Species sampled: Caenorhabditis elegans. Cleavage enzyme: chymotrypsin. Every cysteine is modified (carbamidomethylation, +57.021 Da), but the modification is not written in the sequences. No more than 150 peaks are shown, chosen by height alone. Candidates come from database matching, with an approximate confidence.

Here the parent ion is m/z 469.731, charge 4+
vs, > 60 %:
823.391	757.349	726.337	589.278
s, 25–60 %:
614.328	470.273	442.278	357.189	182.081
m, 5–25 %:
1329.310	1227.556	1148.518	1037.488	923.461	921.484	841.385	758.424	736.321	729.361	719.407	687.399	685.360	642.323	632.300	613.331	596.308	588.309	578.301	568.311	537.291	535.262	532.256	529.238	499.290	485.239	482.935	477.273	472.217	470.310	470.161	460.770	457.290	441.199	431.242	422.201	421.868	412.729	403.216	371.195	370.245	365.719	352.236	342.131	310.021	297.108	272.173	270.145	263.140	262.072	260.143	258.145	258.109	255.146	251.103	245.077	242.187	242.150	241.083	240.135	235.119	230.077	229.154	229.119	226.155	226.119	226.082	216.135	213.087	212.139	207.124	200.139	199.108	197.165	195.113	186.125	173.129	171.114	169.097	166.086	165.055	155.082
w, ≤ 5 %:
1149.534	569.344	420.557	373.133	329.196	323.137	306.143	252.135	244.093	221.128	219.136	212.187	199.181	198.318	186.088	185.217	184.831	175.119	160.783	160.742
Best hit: KLQENPEDVPHGEMPR - high, 99%
Mods: none; Formula: C79H126N24O27S; Monoisotopic mass: 1874.8945 Da; Explained intensity: 31%; Bond coverage: 12 of 15; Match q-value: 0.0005; From protein: DNA replication licensing factor mcm-5 (mcm-5, Q21902); Taxon: Caenorhabditis elegans; Observed mass: 1874.895 Da; Cleavage: one end was not made by the enzyme; Order not fixed by the main ion series: K1-L2, P6-E7, D8-V9
Ions assigned:
175.119 y1+
242.187 b2+
255.146 y2-NH3+
272.173 y2+
342.131 PED internal
352.236 b3-H2O+
370.245 b3+
371.195 LQE internal
403.216 y3+
421.868 y11+++
441.199 PEDV internal
485.239 LQEN internal
499.290 b4+
532.256 y4+
589.278 y5+
596.308 b5-NH3+
613.331 b5+
632.300 y11++
726.337 y6+
823.391 y7+
1037.488 y9+
1148.518 y10-H2O+